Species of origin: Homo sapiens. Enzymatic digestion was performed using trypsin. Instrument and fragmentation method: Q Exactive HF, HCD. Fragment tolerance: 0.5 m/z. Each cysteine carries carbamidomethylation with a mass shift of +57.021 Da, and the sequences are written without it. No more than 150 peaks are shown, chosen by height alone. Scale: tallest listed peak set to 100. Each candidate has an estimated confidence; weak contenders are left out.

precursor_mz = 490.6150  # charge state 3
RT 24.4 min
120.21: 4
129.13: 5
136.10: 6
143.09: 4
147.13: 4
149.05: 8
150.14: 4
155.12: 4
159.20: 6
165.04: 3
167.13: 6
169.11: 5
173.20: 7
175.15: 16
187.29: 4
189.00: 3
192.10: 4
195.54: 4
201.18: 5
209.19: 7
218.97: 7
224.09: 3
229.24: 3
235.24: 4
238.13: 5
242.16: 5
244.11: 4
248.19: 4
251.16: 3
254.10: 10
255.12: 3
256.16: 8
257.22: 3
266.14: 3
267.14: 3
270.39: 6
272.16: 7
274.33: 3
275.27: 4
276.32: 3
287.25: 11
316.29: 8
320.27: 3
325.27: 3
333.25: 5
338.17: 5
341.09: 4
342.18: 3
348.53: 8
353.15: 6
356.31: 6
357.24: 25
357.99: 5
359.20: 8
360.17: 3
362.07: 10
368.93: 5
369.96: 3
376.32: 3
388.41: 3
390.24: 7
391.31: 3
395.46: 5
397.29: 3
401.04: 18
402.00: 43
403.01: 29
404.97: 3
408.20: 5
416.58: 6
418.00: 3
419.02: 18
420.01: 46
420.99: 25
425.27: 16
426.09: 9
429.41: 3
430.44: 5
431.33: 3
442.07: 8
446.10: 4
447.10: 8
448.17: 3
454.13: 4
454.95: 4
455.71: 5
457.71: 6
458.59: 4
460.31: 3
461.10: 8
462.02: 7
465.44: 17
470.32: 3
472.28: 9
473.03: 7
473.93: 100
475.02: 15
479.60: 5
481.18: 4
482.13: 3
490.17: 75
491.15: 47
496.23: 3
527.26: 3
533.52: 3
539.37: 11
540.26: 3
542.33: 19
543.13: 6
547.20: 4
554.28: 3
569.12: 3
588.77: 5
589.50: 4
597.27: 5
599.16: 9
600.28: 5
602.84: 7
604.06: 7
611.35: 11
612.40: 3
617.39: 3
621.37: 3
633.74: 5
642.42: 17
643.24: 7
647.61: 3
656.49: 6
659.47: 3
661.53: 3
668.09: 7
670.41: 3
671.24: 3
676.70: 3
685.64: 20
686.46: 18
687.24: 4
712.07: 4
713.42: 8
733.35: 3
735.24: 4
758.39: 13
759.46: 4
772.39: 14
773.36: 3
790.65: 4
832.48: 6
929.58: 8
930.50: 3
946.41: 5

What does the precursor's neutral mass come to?
First m/z − 1.00728, then × 3: 1468.823 Da.

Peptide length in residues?
14 residues in total.

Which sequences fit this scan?
VSSIHPPGRPPAVR
Assignment confidence: 99%
Close rivals: none close

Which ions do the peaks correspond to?
- 175.15: y(1)
- 256.16: b(3)-18 or y(2)-18
- 316.29: y(9)^3
- 348.53: y(6)^2
- 362.07: y(10)^3
- 425.27: y(8)^2 or y(4)-17
- 442.07: y(4)
- 473.93: y(9)^2
- 539.37: y(5)
- 540.26: y(5) 13C
- 542.33: y(10)^2
- 599.16: y(11)^2 or b(12)^2
- 621.37: b(6)
- 642.42: y(12)^2

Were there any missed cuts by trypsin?
Missed cleavages: none.

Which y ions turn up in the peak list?
y1, y4, y5, y6, y9, y10 and y12.